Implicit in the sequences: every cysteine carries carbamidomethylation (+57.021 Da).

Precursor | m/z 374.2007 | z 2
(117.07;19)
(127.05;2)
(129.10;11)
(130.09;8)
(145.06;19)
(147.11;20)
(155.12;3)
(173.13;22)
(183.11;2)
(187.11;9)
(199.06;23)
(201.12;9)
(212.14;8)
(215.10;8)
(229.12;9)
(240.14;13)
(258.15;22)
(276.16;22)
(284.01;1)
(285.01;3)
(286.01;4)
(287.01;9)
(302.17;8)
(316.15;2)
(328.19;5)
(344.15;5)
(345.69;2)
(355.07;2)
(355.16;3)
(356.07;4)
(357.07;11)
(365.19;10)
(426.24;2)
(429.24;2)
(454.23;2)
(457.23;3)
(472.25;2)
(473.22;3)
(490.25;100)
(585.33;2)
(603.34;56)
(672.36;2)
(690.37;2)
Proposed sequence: GSIDVEK - 95%
Modifications: none; Error: +7.8 ppm; Residues the ladder does not order: D4-V5
Matched peaks:
117.07 → a2
127.05 → b2-H2O
129.10 → y1-H2O
130.09 → y1-NH3
145.06 → b2
147.11 → y1
173.13 → int. SI-CO
183.11 → int. SI-H2O
187.11 → int. DV-CO
201.12 → int. SI
215.10 → int. DV
229.12 → int. ID
240.14 → b3-H2O
258.15 → b3
276.16 → y2
302.17 → y5^2
316.15 → int. SID
328.19 → int. IDV
344.15 → int. DVE
345.69 → y6^2
355.16 → b4-H2O
365.19 → p-H2O^2
454.23 → b5-H2O
457.23 → int. IDVE
472.25 → b5
473.22 → y4-NH3
490.25 → y4
585.33 → y5-H2O
603.34 → y5
672.36 → y6-H2O
690.37 → y6

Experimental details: The sample was prepared from Homo sapiens. The protease here was trypsin. Fragmentation by HCD.